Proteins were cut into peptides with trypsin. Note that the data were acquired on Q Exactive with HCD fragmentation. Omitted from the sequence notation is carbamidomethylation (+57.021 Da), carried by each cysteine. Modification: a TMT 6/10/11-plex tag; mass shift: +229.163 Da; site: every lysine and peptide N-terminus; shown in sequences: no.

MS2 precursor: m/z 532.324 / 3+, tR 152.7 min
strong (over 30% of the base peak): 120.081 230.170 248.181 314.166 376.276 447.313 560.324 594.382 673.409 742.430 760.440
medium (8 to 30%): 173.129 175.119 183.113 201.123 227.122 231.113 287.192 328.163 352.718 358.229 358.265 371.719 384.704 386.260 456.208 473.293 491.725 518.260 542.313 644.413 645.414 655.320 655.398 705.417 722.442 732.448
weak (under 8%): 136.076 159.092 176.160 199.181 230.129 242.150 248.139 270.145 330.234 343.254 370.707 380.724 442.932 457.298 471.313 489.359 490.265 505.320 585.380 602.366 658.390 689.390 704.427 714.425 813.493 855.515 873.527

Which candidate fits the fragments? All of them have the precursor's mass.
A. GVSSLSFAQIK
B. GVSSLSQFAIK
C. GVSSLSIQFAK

Chosen: C (GVSSLSIQFAK). b and y ions with a match: 8 for A, 8 for B and 11 for C.

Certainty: confident, 99%
Annotation: 120.081 -> imm F | 173.129 -> internal SL-CO | 183.113 -> internal SL-H2O | 201.123 -> internal SL | 230.170 -> intact tag | 242.150 -> internal IQ | 287.192 -> b1+ | 358.265 -> a2+ | 376.276 -> y1+ | 386.260 -> b2+ | 447.313 -> y2+ | 473.293 -> b3+ | 542.313 -> b4-H2O+ | 560.324 -> b4+ | 594.382 -> y3+ | 645.414 -> a5+ | 655.398 -> b5-H2O+ | 673.409 -> b5+ | 704.427 -> y4-H2O+ | 705.417 -> y4-NH3+ | 722.442 -> y4+ | 732.448 -> a6+ | 742.430 -> b6-H2O+ | 760.440 -> b6+ | 855.515 -> b7-H2O+ | 873.527 -> b7+